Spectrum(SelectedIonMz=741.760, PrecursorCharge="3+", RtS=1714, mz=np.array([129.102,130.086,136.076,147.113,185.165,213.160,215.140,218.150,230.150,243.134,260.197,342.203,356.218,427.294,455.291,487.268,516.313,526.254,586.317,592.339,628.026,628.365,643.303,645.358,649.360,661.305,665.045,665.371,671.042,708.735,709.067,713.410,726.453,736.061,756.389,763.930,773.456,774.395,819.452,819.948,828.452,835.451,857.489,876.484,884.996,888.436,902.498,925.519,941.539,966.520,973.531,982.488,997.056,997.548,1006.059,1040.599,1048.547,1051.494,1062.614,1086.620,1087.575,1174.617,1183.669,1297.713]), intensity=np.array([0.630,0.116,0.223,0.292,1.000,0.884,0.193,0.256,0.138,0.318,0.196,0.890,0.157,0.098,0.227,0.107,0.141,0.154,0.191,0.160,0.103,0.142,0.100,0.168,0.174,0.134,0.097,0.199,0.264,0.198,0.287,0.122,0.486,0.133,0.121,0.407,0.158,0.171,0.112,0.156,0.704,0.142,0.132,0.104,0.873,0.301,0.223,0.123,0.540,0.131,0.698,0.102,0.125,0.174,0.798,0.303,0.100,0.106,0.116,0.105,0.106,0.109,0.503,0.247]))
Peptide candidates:
#1 VLEILETKNPIAEKENAIAK: near certain, 99%
Modified residues: none | Formula: C99H171N25O32 | Theoretical neutral mass: 2222.2522 Da | Cleavages seen: 17 of 19 | Protein: Xenobiotic-transporting ATPase (Celly_2560, F0RIN3) | Protein's organism: Cellulophaga lytica | Order not shown by the fragments: N16-I18
Peaks accounted for:
- 129.10: y1-H2O
- 130.09: y1-NH3
- 147.11: y1
- 185.17: a2
- 213.16: b2
- 215.14: int LE-CO
- 218.15: y2
- 230.15: int TK
- 243.13: int LE
- 342.20: b3
- 356.22: int LEI
- 427.29: a4
- 455.29: b4
- 487.27: y9++
- 516.31: y5
- 592.34: y11++
- 628.03: y17+++
- 628.37: y17+++ iso1
- 645.36: y6
- 649.36: y12++
- 671.04: y18+++
- 708.74: y19+++
- 709.07: y19+++ iso1
- 713.41: y13++
- 763.93: y14++
- 773.46: y7
- 819.45: y15-H2O++
- 819.95: y15-H2O++ iso1
- 828.45: y15++
- 876.48: y16-NH3++
- 885.00: y16++
- 902.50: y8
- 941.54: y17++
- 973.53: y9
- 997.06: y18-H2O++
- 997.55: y18-NH3++
- 1006.06: y18++
- 1040.60: b9
- 1086.62: y10
- 1183.67: y11
- 1297.71: y12

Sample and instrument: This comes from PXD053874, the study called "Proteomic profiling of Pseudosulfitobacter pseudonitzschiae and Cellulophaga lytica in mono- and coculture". The study's record names Cellulophaga lytica and Pseudosulfitobacter pseudonitzschiae. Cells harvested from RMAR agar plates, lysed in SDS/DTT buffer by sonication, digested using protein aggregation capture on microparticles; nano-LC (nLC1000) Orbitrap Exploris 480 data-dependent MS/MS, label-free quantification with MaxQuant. Recorded for this sample: material: cells from agar colonies; medium: RMAR agar (1.2% agar). The protein sample was treated with trypsin for digestion. Instrument: Orbitrap Exploris 480, HCD.